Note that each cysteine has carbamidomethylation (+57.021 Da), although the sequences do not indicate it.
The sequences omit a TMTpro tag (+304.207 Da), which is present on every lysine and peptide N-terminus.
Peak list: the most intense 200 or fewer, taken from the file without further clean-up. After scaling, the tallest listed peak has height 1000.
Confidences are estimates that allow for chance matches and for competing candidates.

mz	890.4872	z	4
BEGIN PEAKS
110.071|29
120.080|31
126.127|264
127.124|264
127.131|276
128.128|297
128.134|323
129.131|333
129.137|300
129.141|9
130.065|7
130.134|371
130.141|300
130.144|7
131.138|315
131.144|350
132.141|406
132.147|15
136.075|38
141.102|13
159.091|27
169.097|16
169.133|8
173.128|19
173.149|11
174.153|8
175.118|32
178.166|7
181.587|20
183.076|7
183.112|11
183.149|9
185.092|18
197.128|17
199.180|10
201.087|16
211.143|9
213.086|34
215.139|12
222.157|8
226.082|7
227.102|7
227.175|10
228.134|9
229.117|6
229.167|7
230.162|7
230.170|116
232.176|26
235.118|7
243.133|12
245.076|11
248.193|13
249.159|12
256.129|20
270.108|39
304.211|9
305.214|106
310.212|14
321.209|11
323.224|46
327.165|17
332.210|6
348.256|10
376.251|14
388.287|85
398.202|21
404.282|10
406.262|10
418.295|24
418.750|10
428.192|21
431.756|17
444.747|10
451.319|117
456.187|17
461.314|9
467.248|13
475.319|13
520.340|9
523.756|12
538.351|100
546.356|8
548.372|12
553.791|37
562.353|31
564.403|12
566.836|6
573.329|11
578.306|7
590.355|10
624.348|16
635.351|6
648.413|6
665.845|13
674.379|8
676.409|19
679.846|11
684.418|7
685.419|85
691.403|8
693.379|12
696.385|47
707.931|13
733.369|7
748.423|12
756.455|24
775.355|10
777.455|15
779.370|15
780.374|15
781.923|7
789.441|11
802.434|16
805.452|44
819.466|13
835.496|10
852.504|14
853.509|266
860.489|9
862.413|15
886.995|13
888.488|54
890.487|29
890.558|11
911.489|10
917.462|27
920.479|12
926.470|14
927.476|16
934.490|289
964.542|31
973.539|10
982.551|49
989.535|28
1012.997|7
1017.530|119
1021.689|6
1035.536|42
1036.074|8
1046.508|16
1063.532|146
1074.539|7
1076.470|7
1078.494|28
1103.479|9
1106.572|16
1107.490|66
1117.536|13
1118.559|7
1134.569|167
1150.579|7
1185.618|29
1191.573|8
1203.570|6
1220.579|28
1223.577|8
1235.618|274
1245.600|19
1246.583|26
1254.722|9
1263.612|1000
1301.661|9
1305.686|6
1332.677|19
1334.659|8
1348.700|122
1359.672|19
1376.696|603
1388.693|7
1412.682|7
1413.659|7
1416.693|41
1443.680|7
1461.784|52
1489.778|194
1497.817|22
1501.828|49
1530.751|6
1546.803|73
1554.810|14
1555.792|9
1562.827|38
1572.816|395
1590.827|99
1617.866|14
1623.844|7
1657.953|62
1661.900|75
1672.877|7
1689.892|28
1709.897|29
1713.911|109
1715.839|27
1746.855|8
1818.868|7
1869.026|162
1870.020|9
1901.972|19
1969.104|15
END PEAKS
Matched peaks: 120.080 (imm. F); 126.127 (tag reporter); 127.124 (tag reporter); 127.131 (tag reporter); 128.128 (tag reporter); 128.134 (tag reporter); 129.131 (tag reporter); 129.137 (tag reporter); 129.141 (tag reporter); 130.134 (tag reporter); 130.141 (tag reporter); 130.144 (tag reporter); 131.138 (tag reporter); 131.144 (tag reporter); 132.141 (tag reporter); 132.147 (tag reporter); 141.102 (internal-PA-CO); 159.091 (imm. W); 169.097 (internal-PA); 169.133 (internal-VP-CO); 183.076 (internal-EA-H2O); 185.092 (internal-PD-CO); 197.128 (internal-VP); 199.180 (internal-LL-CO); 201.087 (internal-EA); 213.086 (internal-PD); 215.139 (internal-LT); 227.102 (internal-EP); 227.175 (internal-LL); 243.133 (internal-EL); 245.076 (internal-DE); 270.108 (internal-PDG); 305.214 (tag ion); 418.750 (y5-NH3^2+); 451.319 (y1); 456.187 (internal-PDGW); 461.314 (b1); 520.340 (y2-H2O); 523.756 (b6-NH3^2+); 538.351 (y2); 562.353 (internal-KE); 573.329 (b2-NH3); 590.355 (b2); 674.379 (b3-NH3); 676.409 (internal-GWK); 679.846 (b9-H2O^2+); 685.419 (y3); 691.403 (b3); 707.931 (y7^2+); 756.455 (y4); 802.434 (b4-NH3); 805.452 (internal-GWKE); 819.466 (b4); 835.496 (y5-H2O); 853.509 (y5); 886.995 (y10^2+); 888.488 (internal-PDGWK); 890.487 (p^4+); 917.462 (b5-NH3); 934.490 (b5); 964.542 (y6-H2O); 982.551 (y6); 1017.530 (internal-PDGWKE); 1035.536 (a6); 1046.508 (b6-NH3); 1063.532 (b6); 1106.572 (a7); 1117.536 (b7-NH3); 1134.569 (b7); 1235.618 (a8); 1245.600 (b8-H2O); 1246.583 (b8-NH3); 1263.612 (b8); 1348.700 (a9); 1359.672 (b9-NH3); 1376.696 (b9); 1461.784 (a10); 1489.778 (b10); 1554.810 (b22^2+); 1562.827 (a11); 1572.816 (b11-H2O); 1590.827 (b11); 1657.953 (y9); 1661.900 (a12); 1672.877 (b12-NH3); 1689.892 (b12); 1901.972 (b14); 1969.104 (y12)
Likeliest peptide: RETQDEAELLTVPDGWKEPAFSK
Estimated probability: 0.99
Next best: none in contention
PTMs: only the fixed ones
Calculated mass: 3557.9187 Da
Explained intensity: 81%
Backbone bonds with an ion: 21 of 22
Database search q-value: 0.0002
From protein: KRR1 small subunit processome component homolog (Krr1, Q8BGA5)
Precursor neutral mass: 3557.920 Da

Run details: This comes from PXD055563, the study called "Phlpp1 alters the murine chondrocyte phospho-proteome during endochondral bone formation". Sample: Mus musculus. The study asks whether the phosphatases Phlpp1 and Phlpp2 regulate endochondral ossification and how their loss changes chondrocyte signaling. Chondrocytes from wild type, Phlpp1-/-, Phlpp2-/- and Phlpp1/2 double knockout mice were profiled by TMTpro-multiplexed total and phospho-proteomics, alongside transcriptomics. Conditions of this sample: material: chondrocytes; extract: total protein (unenriched); fraction: 01. Protease for the digest: trypsin. Measured on Orbitrap Fusion Lumos.